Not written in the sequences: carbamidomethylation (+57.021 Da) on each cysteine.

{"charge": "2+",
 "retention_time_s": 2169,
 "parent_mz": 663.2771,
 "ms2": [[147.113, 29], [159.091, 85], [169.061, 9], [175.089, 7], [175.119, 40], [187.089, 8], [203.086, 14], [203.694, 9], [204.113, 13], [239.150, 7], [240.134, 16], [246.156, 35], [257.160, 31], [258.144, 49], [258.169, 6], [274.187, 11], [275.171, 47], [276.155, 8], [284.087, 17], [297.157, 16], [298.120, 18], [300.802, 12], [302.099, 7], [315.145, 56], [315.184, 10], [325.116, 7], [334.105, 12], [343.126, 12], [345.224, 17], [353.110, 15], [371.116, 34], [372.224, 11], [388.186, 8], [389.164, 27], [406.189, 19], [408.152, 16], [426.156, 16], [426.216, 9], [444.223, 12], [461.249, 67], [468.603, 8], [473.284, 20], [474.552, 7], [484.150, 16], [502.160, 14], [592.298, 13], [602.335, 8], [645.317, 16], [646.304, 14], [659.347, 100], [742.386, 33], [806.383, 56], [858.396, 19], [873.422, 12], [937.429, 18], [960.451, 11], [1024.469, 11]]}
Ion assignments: b2-18 at 169.061; y1 at 175.119; y2 at 246.156; b3-18 at 284.087; b3 at 302.099; int(DSM) at 334.105; y3 at 345.224; b4-18 at 371.116; y4 at 473.284; b5-18 at 502.160; y5 at 602.335; y6 at 659.347; y7-64 at 742.386; y7 at 806.383; y8-64 at 873.422; y8 at 937.429; y9 at 1024.469
Putative peptide: EGDSMM(+15.99)GEQVAR
Match probability: 99%
Alternative assignments: -
Molecular formula: C50H84N16O22S2; Theoretical neutral mass: 1324.5388 Da; Matched intensity: 36%; Bond coverage: 9 of 11; Taxon: Rattus norvegicus; Order not fixed by the main ion series: E1-D3

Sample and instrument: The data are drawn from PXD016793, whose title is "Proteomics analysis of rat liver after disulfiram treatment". The specimen is from Rattus norvegicus. The sample: strain: Sprague-Dawley; material: liver; treatment: disulfiram; dose: 100 mg/kg body weight; medium: standard diet; time: 12 weeks. The digest was prepared with trypsin. Note that the data were acquired on Q Exactive with HCD fragmentation.